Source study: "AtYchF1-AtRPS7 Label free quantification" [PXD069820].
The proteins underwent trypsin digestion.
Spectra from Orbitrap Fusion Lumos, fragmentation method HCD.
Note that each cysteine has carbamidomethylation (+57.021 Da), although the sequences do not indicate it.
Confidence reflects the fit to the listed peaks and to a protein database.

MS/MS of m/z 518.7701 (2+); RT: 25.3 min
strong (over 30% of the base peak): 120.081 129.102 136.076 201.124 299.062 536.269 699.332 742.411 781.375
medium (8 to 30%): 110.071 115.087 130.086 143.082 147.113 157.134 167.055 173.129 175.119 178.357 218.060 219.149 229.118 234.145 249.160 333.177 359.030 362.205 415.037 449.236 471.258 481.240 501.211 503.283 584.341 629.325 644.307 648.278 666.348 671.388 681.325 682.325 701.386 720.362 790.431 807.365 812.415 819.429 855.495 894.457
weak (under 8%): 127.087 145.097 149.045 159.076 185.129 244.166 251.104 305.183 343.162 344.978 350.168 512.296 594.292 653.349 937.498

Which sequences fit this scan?
AAIDYGIADK - near certain, 99%

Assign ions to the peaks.
y1 147.11, y3 333.18, y5 503.28, y6 666.35, y7 781.38, y8 894.46, b2 143.08, y1-H2O 129.10, y1-NH3 130.09, a2 115.09, Y immonium 136.08

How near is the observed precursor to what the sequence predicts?
Theoretical m/z = 518.7691, thus error = +1.9 ppm.

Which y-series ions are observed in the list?
y1, y3, y5, y6, y7 and y8.

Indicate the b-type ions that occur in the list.
b2.

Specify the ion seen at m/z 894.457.
m/z 894.457, ion y8, the last 8 residues (IDYGIADK), charge 1+.